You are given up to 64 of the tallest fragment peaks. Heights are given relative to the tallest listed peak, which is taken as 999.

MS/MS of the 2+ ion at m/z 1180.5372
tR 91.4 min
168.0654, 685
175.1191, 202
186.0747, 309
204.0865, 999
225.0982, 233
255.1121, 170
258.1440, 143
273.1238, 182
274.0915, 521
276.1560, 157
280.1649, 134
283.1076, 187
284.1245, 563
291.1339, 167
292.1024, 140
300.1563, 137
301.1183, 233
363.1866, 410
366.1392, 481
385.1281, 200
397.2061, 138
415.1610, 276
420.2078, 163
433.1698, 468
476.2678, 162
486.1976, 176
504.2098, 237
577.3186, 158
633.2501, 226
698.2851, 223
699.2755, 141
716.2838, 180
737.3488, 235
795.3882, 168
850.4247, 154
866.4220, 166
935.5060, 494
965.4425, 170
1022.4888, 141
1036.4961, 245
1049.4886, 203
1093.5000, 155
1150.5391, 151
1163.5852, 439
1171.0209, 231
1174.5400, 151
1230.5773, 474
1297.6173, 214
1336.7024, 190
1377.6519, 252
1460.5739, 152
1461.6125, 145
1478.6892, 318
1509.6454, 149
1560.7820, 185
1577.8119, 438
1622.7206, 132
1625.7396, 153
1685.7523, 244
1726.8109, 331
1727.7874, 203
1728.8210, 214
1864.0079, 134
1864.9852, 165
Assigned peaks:
  175.1191 y1 +R
  258.1440 b3 +GIS
  737.3488 b6 +C(cam)YR
  1036.4961 b9 +GLT(fo)
  1093.5000 b10 +G
  1150.5391 b11 +G
  1297.6173 b12 +F
Rank 1: GISC(cam)YRGLT(fo)GGFGSHSVC(cam)GGFR
ID confidence: 0.35

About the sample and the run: The biological material was derived from Homo sapiens. The sample: material: wound fluid; clinical group: fingertip amputation wound; treatment: silicone finger cap. The digestion used trypsin. The data come from Q Exactive HF.